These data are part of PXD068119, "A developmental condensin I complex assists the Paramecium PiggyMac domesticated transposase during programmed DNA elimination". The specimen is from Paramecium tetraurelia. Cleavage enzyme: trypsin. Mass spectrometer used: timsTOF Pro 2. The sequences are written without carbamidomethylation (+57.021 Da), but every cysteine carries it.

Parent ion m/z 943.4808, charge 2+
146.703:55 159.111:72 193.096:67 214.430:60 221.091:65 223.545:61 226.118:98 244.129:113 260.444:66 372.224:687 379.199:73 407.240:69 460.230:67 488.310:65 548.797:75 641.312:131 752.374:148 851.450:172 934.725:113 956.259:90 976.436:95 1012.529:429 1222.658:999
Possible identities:
#1 SVGYQEPLPESEVVPQK, 90%
Modified residues: none; Molecular formula: C84H132N20O29; Calculated monoisotopic mass: 1884.9469 Da; Precursor mass error: +0.1 ppm; Intensity explained: 69%; Bonds covered: 4 of 16; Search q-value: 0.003; From protein: DNA/RNA-binding protein Alba-like domain-containing protein (GSPATT00000661001, A0CJI3); Species: Paramecium tetraurelia
Fragment matches: [(372.224, "y3"), (1012.529, "y9"), (1222.658, "y11"), (244.129, "b3"), (226.118, "b3-H2O"), (159.111, "a2"), (193.096, "GY-CO internal"), (221.091, "GY internal"), (641.312, "PESEVV internal")]